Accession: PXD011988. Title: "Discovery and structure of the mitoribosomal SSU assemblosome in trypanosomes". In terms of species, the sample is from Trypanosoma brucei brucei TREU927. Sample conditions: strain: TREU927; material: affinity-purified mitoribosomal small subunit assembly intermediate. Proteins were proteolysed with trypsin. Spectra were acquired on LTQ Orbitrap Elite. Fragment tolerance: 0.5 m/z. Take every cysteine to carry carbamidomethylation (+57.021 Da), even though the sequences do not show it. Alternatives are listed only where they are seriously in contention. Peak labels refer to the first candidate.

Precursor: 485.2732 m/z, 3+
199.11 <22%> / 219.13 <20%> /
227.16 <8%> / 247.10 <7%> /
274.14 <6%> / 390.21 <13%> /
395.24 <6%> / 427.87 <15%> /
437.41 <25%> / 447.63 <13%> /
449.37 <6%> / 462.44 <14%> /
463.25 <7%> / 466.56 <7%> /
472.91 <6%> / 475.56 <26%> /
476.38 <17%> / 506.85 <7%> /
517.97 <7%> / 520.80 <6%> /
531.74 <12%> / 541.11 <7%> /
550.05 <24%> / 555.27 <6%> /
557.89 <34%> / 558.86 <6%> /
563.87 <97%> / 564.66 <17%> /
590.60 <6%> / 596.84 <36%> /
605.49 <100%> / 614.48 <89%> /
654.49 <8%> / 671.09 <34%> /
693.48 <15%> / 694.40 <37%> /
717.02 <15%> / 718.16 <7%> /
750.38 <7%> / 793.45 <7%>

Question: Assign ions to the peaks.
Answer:
| m/z | ion |
|---|---|
| 550.05 | y9 2+ |
| 614.48 | y10 2+ |
| 671.09 | y11 2+ |
| 447.63 | y11 3+ |
| 227.16 | b2 |
| 247.10 | b4 2+ |
| 555.27 | b9 2+ |
| 654.49 | b11 2+ |
| 199.11 | a2 |

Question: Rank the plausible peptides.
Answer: LIEHKDEIMVVK
Estimated confidence: confident, 99%

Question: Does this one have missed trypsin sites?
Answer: 1, located after K5.

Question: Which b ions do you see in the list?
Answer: b2, b4, b9 and b11.